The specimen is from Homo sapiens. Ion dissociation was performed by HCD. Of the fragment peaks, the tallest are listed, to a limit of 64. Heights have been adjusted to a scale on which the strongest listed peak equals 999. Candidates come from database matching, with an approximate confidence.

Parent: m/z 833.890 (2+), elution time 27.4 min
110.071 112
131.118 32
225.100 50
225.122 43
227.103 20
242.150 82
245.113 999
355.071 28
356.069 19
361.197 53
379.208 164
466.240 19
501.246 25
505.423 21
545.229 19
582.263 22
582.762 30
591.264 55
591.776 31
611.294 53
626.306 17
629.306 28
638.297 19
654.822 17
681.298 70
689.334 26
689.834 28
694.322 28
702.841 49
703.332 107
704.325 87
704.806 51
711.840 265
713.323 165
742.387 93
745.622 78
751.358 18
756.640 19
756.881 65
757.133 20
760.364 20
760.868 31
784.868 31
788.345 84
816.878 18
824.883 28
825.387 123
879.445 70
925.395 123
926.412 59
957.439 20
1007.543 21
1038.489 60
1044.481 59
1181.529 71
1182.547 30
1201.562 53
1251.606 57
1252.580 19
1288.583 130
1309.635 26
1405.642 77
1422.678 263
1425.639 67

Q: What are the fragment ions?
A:
mz,ion
110.071,imm. H
225.100,internal HS
225.122,b2-NH3+
227.103,y2-H2O+
242.150,b2+
245.113,y2+
361.197,b3-H2O+
379.208,b3+
466.240,b4+
501.246,internal HSYL
545.229,y5+
611.294,b5-H2O+
626.306,b10++
629.306,b5+
654.822,b11++
702.841,b12-H2O++
703.332,b12-NH3++
704.325,y12-H2O++
704.806,y12-NH3++
711.840,b12++
713.323,y12++
742.387,b6+
751.358,b13-H2O++
760.364,b13++
760.868,b13++ iso1
788.345,y7+
824.883,parent-H2O++
825.387,parent-NH3++
879.445,b7+
925.395,y8+
1007.543,b8+
1038.489,y9+
1201.562,y10+
1251.606,b10+
1288.583,y11+
1405.642,b12-NH3+
1422.678,b12+
1425.639,y12+

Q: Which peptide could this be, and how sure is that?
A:
1. LQHSYLHKDEGNPE: 90%

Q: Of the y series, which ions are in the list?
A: y2, y5, y7, y8, y9, y10, y11 and y12.

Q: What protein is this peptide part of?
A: Cyclin-dependent kinase 4 (CDK4, P11802), residues 290 to 303.

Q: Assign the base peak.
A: The signal at m/z 245.113 is annotated y2+: the last 2 residues (PE), charge 1+.

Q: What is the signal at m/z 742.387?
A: The signal at m/z 742.387 corresponds to b6+, namely the first 6 residues (LQHSYL), charge 1+.